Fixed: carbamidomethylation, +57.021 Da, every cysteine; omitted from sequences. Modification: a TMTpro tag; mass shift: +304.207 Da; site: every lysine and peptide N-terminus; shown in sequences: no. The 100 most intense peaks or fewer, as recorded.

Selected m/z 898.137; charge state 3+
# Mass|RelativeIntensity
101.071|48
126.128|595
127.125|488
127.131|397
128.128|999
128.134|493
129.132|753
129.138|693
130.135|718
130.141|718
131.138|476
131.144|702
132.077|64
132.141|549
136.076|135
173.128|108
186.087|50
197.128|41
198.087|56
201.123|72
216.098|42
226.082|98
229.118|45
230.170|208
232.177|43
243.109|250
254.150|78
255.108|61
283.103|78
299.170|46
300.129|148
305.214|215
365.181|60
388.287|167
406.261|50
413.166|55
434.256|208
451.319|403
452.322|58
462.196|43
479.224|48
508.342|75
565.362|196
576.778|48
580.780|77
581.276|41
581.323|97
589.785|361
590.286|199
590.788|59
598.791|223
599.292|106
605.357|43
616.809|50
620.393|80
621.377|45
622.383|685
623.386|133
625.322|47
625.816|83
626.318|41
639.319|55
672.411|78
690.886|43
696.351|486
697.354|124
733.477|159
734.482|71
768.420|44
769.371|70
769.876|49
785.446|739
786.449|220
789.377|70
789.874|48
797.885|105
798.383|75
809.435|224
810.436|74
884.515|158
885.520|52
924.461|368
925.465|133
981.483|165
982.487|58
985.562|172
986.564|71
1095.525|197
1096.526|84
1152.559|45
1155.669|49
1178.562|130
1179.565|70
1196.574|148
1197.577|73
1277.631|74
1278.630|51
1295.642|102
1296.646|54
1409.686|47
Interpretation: EFDLDGNTVNQGLTVYGNK
Confidence: 99%
Modifications: only the fixed ones
Molecular formula: C106[13C]14H188N26[15N]4O39
Calculated mass: 2691.4001 Da
Explained intensity: 81%
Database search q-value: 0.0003
Precursor neutral mass: 2691.389 Da
Residues the ladder does not order: G12-L13
Peak labels: immonium Q at 101.07, tag reporter at 126.13, tag reporter at 127.13, tag reporter at 127.13, tag reporter at 128.13, tag reporter at 128.13, tag reporter at 129.13, tag reporter at 129.14, tag reporter at 130.14, tag reporter at 130.14, tag reporter at 131.14, tag reporter at 131.14, tag reporter at 132.14, immonium Y at 136.08, internal TV-CO at 173.13, internal QG at 186.09, internal NT-H2O at 198.09, internal TV at 201.12, internal NT at 216.10, internal DL at 229.12, internal NQ at 243.11, internal QGL at 299.17, internal NQG at 300.13, tag ion at 305.21, a1 at 406.26, b1 at 434.26, y1 at 451.32, y1 M+1 at 452.32, y2 at 565.36, b2 at 581.32, y3-NH3 at 605.36, y3 at 622.38, y3 M+1 at 623.39, b3 at 696.35, b3 M+1 at 697.35, y4-NH3 at 768.42, y4 at 785.45, y4 M+1 at 786.45, b4 at 809.44, b4 M+1 at 810.44, y5 at 884.52, y5 M+1 at 885.52, b5 at 924.46, b5 M+1 at 925.47, b6 at 981.48, b6 M+1 at 982.49, y6 at 985.56, y6 M+1 at 986.56, b7 at 1095.53, b7 M+1 at 1096.53, y8 at 1155.67, b8-H2O at 1178.56, b8-H2O M+1 at 1179.57, b8 at 1196.57, b8 M+1 at 1197.58, b9-H2O at 1277.63, b9-H2O M+1 at 1278.63, b9 at 1295.64, b9 M+1 at 1296.65, b10 at 1409.69

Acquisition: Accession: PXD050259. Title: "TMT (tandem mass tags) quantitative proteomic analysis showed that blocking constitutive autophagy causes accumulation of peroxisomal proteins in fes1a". The sample analysed here came from Arabidopsis thaliana. Conditions of this sample: material: seedlings; medium: MS solid medium. Digestion enzyme: trypsin. Run on Q Exactive HF, fragmented with HCD.